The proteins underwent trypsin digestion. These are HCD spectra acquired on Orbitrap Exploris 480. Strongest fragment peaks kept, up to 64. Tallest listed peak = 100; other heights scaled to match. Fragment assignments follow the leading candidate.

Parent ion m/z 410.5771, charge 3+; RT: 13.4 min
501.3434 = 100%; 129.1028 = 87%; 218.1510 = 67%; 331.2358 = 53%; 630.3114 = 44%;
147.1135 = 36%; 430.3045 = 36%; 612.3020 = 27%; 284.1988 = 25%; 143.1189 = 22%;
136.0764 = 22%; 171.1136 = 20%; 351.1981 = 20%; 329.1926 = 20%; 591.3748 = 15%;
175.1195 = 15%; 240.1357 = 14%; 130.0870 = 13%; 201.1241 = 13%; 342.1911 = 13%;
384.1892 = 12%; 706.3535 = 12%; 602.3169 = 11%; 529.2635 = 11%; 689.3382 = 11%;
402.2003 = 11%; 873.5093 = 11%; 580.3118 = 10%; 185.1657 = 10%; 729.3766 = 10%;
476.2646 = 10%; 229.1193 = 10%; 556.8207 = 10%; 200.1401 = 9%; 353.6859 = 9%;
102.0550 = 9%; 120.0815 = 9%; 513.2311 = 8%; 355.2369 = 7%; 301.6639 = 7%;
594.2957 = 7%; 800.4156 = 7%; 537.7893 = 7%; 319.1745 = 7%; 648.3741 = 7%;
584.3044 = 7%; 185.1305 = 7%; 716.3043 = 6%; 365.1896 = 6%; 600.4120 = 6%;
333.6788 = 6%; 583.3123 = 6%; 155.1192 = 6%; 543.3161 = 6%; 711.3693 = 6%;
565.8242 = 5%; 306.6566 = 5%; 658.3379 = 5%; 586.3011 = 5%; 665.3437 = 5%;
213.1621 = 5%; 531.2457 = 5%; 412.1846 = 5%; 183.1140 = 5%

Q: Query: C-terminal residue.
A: Lysine, written K.

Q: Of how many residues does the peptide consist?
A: Its length is 12 residues.

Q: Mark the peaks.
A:
102.0550: Imm-E
129.1028: y1-H2O
130.0870: y1-NH3
143.1189: VA-CO internal
147.1135: y1
171.1136: VA internal
185.1305: IA internal
185.1657: VI-CO internal
200.1401: y2-H2O
201.1241: a2
213.1621: VI internal
218.1510: y2
229.1193: b2
284.1988: AVI internal
306.6566: b6-H2O++
331.2358: y3
355.2369: AVIA internal
402.2003: KGDT internal
430.3045: y4
501.3434: y5
529.2635: b5
556.8207: y11-H2O++
565.8242: y11++
600.4120: y6
602.3169: a6
612.3020: b6-H2O
630.3114: b6
711.3693: b7-H2O
729.3766: b7
800.4156: b8
873.5093: y9

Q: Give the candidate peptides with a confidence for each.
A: VEKGDTVAVIAK [confident]